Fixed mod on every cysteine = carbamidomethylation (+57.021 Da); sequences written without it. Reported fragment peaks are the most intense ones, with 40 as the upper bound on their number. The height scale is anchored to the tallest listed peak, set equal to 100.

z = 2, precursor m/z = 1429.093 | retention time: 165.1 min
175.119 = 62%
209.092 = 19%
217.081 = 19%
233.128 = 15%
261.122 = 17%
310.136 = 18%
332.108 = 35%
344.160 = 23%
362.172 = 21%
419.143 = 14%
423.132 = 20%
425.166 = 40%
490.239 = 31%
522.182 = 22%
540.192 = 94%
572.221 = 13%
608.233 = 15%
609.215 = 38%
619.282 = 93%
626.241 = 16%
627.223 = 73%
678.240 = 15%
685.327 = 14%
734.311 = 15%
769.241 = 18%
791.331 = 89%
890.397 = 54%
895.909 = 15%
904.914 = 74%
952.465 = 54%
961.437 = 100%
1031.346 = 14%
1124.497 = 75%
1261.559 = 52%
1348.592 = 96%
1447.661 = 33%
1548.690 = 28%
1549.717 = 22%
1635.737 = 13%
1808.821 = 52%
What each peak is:
961.437 y(8)
1348.592 y(11)
540.192 b(5)
619.282 y(4)
791.331 y(6)
1124.497 y(9)
904.914 y(15)²⁺
627.223 b(6)
175.119 y(1)
890.397 y(7)
1261.559 y(10)
1808.821 y(15)
425.166 b(4)
609.215 b(6)-H2O
332.108 internal-TDD
1447.661 y(12)
490.239 y(3)
344.160 internal-PYT-H2O
522.182 b(5)-H2O
362.172 internal-PYT
423.132 internal-CFD
217.081 internal-TD
209.092 b(2)
310.136 b(3)
769.241 b(7)-H2O
261.122 internal-PY
233.128 internal-PY-CO
895.909 y(15)-H2O²⁺
734.311 y(5)
1031.346 b(9)-H2O
419.143 internal-TDDS
685.327 internal-PYTVSH
Peptide: [Gln->pyro-Glu]-QPTDDSCFDPYTVSHYAVGDEWER - firm, 99%
Modified residues: cyclisation to pyroglutamate on the N-terminus; Formula: C125H169N31O45S; Calculated mass: 2856.1610 Da; Share of listed intensity explained: 89%; Backbone bonds with an ion: 17 of 23; Source protein: Fibronectin (FN1, P02751); Measured neutral mass: 2856.171 Da; Residues whose order the peaks leave open: Q1-P2, C7-D9, P10-T12, W22-E23

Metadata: Taxon: Homo sapiens. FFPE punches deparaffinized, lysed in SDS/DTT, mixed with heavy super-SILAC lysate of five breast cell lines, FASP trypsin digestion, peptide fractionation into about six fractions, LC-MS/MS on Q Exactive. Sample details: material: breast tumour tissue (FFPE) spiked with super-SILAC mix. For these spectra the fragmentation method was HCD.